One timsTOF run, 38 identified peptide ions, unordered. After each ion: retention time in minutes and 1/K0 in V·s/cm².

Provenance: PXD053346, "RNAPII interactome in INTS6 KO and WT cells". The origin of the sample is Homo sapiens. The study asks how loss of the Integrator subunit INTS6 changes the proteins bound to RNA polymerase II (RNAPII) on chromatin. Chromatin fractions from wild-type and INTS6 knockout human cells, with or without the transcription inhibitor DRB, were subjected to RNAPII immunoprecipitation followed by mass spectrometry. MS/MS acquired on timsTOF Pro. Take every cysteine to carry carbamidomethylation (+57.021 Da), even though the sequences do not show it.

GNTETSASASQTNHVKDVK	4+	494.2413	6.8	0.769
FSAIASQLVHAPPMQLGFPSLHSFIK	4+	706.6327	41.1	0.984
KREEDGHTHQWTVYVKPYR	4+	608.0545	14.7	0.865
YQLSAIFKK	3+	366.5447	23.7	0.686
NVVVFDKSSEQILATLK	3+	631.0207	33.0	0.869
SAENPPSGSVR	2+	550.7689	7.4	0.815
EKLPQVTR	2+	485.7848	11.0	0.794
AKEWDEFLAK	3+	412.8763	24.1	0.737
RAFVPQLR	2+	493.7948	17.2	0.817
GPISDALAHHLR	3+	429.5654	19.8	0.729
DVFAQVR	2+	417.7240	19.0	0.764
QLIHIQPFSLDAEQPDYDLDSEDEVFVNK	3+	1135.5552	38.3	1.094
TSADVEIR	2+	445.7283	11.6	0.773
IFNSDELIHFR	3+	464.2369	29.2	0.777
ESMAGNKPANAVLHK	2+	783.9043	10.1	1.016
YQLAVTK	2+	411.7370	14.4	0.756
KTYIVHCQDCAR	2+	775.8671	7.8	0.971
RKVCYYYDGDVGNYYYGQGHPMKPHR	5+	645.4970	17.0	0.885
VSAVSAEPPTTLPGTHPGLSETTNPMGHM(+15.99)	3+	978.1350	24.1	0.984
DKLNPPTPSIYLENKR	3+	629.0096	21.4	0.954
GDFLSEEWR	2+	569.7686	28.3	0.859
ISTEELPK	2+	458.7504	14.9	0.827
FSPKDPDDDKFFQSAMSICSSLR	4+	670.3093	33.0	0.863
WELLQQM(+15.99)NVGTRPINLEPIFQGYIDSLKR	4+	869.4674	42.6	1.062
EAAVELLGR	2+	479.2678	22.5	0.783
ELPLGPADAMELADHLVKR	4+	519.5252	38.9	0.807
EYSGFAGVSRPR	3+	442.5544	15.3	0.780
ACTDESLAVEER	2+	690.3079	14.5	0.946
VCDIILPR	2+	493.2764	23.9	0.829
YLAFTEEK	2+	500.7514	19.8	0.841
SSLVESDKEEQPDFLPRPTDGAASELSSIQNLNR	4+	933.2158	31.3	0.905
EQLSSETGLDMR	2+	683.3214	19.0	0.946
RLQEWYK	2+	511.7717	14.5	0.821
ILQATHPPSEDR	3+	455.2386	10.3	0.777
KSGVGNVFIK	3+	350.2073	15.4	0.683
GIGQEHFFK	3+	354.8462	17.2	0.690
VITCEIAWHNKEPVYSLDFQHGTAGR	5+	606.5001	26.4	0.870
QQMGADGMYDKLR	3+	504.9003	17.3	0.805